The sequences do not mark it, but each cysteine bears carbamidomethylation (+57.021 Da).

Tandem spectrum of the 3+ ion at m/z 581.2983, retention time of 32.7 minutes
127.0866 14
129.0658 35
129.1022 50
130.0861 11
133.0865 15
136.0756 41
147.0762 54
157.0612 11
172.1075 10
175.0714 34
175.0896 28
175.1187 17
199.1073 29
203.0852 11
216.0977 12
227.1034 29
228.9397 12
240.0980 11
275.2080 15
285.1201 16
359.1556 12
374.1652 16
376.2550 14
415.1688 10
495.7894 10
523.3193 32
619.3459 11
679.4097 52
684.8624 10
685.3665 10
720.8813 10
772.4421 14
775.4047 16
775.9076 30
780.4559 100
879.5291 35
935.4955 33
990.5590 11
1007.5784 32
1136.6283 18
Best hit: SSQAMTEQVTGVFTKK, confident, 99%
Mods: none | Explained intensity: 70% | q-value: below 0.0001 | Taxon: Caulobacter vibrioides | Measured neutral mass: 1740.873 Da
Matched peaks:
129.1022: y(1)-H2O
130.0861: y(1)-NH3
147.0762: a(2)
157.0612: b(2)-H2O
175.0714: b(2)
175.0896: internal AM-CO
203.0852: internal AM
216.0977: internal SQ
275.2080: y(2)
285.1201: b(3)-H2O
359.1556: internal TEQ
374.1652: b(4)
376.2550: y(3)
495.7894: y(9)-NH3^2+
523.3193: y(4)
619.3459: y(11)^2+
679.4097: y(6)
684.8624: y(12)^2+
685.3665: y(12)^2+ M+1
775.4047: y(14)-H2O^2+
775.9076: y(14)-NH3^2+
780.4559: y(7)
879.5291: y(8)
990.5590: y(9)-NH3
1007.5784: y(9)
1136.6283: y(10)

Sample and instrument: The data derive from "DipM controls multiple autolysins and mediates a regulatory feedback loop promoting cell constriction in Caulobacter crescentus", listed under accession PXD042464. Source organism: Caulobacter vibrioides. The sample: strain: NA1000 derivative; material: cells; extract: anti-FLAG co-immunoprecipitation after formaldehyde crosslinking. Protein digestion was performed with trypsin. Acquired on Q Exactive Plus with HCD.